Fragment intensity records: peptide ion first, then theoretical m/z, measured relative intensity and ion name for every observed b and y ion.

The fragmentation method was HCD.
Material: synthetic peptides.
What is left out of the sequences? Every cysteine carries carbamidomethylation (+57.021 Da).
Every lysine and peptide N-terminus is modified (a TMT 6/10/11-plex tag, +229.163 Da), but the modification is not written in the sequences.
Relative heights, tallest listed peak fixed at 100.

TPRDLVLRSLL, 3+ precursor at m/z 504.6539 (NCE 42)
132.10 : 35.0 (y1)
245.19 : 9.0 (y2)
292.69 : 27.0 (b3^2+)
301.21 : 5.0 (y5^2+)
331.22 : 100.0 (b1)
332.22 : 24.0 (y3)
350.20 : 79.0 (b4^2+)
406.75 : 23.0 (b5^2+)
456.28 : 70.0 (b6^2+)
464.79 : 5.0 (y8^2+)
488.32 : 40.0 (y4)
512.82 : 37.0 (b7^2+)
584.37 : 3.0 (b3)
590.87 : 7.0 (b8^2+)
591.37 : 22.0 (y10^2+)
601.40 : 59.0 (y5)
700.47 : 55.0 (y6)
813.56 : 26.0 (y7)
911.55 : 7.0 (b6)
928.58 : 19.0 (y8)

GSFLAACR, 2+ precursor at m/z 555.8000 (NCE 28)
175.12 : 100.0 (y1)
287.19 : 16.0 (b1)
335.15 : 6.0 (y2)
374.22 : 17.0 (b2)
406.19 : 8.0 (y3)
477.22 : 14.0 (y4)
521.29 : 41.0 (b3)
590.31 : 15.0 (y5)
634.38 : 63.0 (b4)
705.41 : 91.0 (b5)
737.38 : 12.0 (y6)
776.45 : 88.0 (b6)
824.41 : 14.0 (y7)
936.48 : 30.0 (b7)

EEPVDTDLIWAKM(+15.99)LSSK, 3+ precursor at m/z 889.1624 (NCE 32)
332.22 : 1.6 (y4^2+)
359.21 : 54.8 (b1)
376.28 : 30.6 (y1)
463.31 : 24.2 (y2)
488.26 : 100.0 (b2)
550.34 : 33.9 (y3)
584.36 : 4.8 (y6^2+)
585.31 : 11.3 (b3)
619.88 : 3.2 (y7^2+)
663.42 : 22.6 (y4)
684.38 : 22.6 (b4)
712.92 : 8.1 (y8^2+)
769.46 : 1.6 (y9^2+)
799.40 : 67.7 (b5)
810.46 : 4.8 (y5)
826.00 : 6.5 (y10^2+)
900.45 : 6.5 (b6)
928.51 : 21.0 (b12^2+)
934.04 : 4.8 (y12^2+)
1002.03 : 3.2 (b13^2+)
1015.48 : 88.7 (b7)
1089.62 : 8.1 (y15^2+)
1128.56 : 46.8 (b8)
1145.61 : 4.8 (b16^2+)
1167.72 : 3.2 (y6)
1238.75 : 4.8 (y7)
1241.65 : 35.5 (b9)
1424.83 : 3.2 (y8)
1427.73 : 11.3 (b10)
1498.76 : 9.7 (b11)

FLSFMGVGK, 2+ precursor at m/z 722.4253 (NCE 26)
376.28 : 20.0 (y1)
377.24 : 82.0 (b1)
433.30 : 82.0 (y2)
490.32 : 90.0 (b2)
532.37 : 20.0 (y3)
577.35 : 49.0 (b3)
589.39 : 100.0 (y4)
720.43 : 66.0 (y5)
724.42 : 47.0 (b4)
855.46 : 63.0 (b5)
867.50 : 48.0 (y6)
912.49 : 29.0 (b6)
954.53 : 96.0 (y7)
1011.55 : 67.0 (b7)
1067.61 : 71.0 (y8)
1068.57 : 36.0 (b8)

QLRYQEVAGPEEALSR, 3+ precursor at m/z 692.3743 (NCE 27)
175.12 : 63.0 (y1)
262.15 : 12.0 (y2)
314.21 : 28.0 (b3^2+)
358.23 : 14.0 (b1)
375.24 : 9.0 (y3)
395.74 : 12.0 (b4^2+)
401.21 : 40.0 (y7^2+)
429.72 : 20.0 (y8^2+)
446.27 : 72.0 (y4)
459.77 : 20.0 (b5^2+)
465.24 : 8.0 (y9^2+)
471.31 : 7.0 (b2)
524.29 : 100.0 (b6^2+)
573.83 : 69.0 (b7^2+)
575.31 : 51.0 (y5)
609.35 : 82.0 (b8^2+)
637.86 : 76.0 (b9^2+)
704.36 : 11.0 (y6)
750.90 : 71.0 (b11^2+)
801.41 : 41.0 (y7)
815.43 : 85.0 (b12^2+)
850.94 : 66.0 (b13^2+)
858.43 : 52.0 (y8)
859.45 : 35.0 (y15^2+)
907.49 : 20.0 (b14^2+)
929.47 : 52.0 (y9)
951.00 : 27.0 (b15^2+)
1146.65 : 7.0 (b7)
1274.71 : 6.0 (b9)

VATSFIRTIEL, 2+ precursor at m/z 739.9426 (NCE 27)
261.14 : 5.3 (y2)
329.24 : 52.6 (b1)
400.28 : 21.1 (b2)
475.28 : 2.6 (y4)
501.32 : 7.9 (b3)
502.81 : 26.3 (b7^2+)
553.33 : 7.9 (b8^2+)
588.36 : 5.3 (b4)
609.87 : 30.3 (b9^2+)
631.38 : 5.3 (y5)
674.40 : 100.0 (b10^2+)
735.42 : 7.9 (b5)
744.46 : 2.6 (y6)
848.51 : 5.3 (b6)
891.53 : 2.6 (y7)
978.56 : 5.3 (y8)
1079.61 : 7.9 (y9)
1150.65 : 29.0 (y10)

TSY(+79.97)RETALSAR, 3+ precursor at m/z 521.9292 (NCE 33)
175.12 : 100.0 (y1)
246.16 : 10.0 (y2)
331.22 : 9.0 (b1)
333.19 : 38.0 (y3)
409.19 : 44.0 (b4^2+)
418.25 : 11.0 (b2)
446.27 : 50.0 (y4)
473.72 : 28.0 (b5^2+)
517.31 : 48.0 (y5)
524.24 : 11.0 (b6^2+)
559.76 : 27.0 (b7^2+)
616.30 : 35.0 (b8^2+)
617.28 : 19.0 (y10^2+)
618.36 : 33.0 (y6)
659.82 : 45.0 (b9^2+)
661.28 : 14.0 (b3)
695.33 : 41.0 (b10^2+)
747.40 : 17.0 (y7)

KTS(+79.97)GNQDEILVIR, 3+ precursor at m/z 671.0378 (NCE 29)
175.12 : 100.0 (y1)
288.20 : 17.0 (y2)
294.22 : 39.0 (b1^2+)
344.74 : 29.0 (b2^2+)
387.27 : 12.0 (y3)
428.24 : 20.0 (b3^2+)
456.75 : 9.0 (b4^2+)
500.36 : 19.0 (y4)
513.77 : 32.0 (b5^2+)
613.44 : 29.0 (y5)
635.32 : 77.0 (b7^2+)
699.84 : 55.0 (b8^2+)
742.48 : 61.0 (y6)
756.38 : 39.0 (b9^2+)
812.92 : 44.0 (b10^2+)
857.51 : 35.0 (y7)
862.46 : 23.0 (b11^2+)
919.00 : 8.0 (b12^2+)
985.57 : 13.0 (y8)
1156.63 : 39.0 (y10)

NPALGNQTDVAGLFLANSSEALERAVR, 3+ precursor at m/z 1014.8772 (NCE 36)
175.12 : 33.3 (y1)
251.17 : 13.3 (y4^2+)
344.21 : 100.0 (b1)
345.22 : 16.7 (y3)
407.75 : 23.3 (y7^2+)
441.27 : 6.7 (b2)
501.33 : 10.0 (y4)
512.30 : 40.0 (b3)
559.30 : 3.3 (y10^2+)
616.32 : 3.3 (y11^2+)
625.39 : 40.0 (b4)
651.84 : 6.7 (y12^2+)
682.41 : 13.3 (b5)
708.38 : 6.7 (y13^2+)
781.92 : 6.7 (y14^2+)
796.45 : 13.3 (b6)
814.49 : 6.7 (y7)
838.46 : 3.3 (y15^2+)
866.97 : 10.0 (y16^2+)
902.49 : 10.0 (y17^2+)
924.51 : 10.0 (b7)
943.53 : 6.7 (y8)
952.02 : 60.0 (y18^2+)
1009.54 : 66.7 (y19^2+)
1025.56 : 6.7 (b8)
1060.06 : 10.0 (y20^2+)
1117.60 : 3.3 (y10)
1124.09 : 3.3 (y21^2+)
1140.58 : 33.3 (b9)
1181.11 : 6.7 (y22^2+)
1209.62 : 30.0 (y23^2+)
1231.64 : 3.3 (y11)
1239.65 : 6.7 (b10)
1266.16 : 13.3 (y24^2+)
1301.68 : 6.7 (y25^2+)
1302.68 : 10.0 (y12)
1310.69 : 6.7 (b11)
1350.21 : 60.0 (y26^2+)
1367.71 : 10.0 (b12)
1385.22 : 3.3 (b25^2+)
1415.76 : 3.3 (y13)
1434.76 : 10.0 (b26^2+)
1480.80 : 3.3 (b13)

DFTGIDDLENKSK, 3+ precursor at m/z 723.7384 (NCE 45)
345.20 : 100.0 (b1)
376.28 : 25.0 (y1)
410.79 : 2.0 (y3^2+)
463.31 : 24.0 (y2)
467.81 : 6.0 (y4^2+)
492.27 : 25.0 (b2)
532.33 : 2.0 (y5^2+)
588.87 : 8.0 (y6^2+)
593.31 : 18.0 (b3)
646.38 : 3.0 (y7^2+)
650.33 : 34.0 (b4)
760.44 : 2.0 (y9^2+)
763.42 : 7.0 (b5)
820.57 : 3.0 (y3)
878.45 : 14.0 (b6)
934.61 : 2.0 (y4)
993.47 : 24.0 (b7)
1235.60 : 2.0 (b9)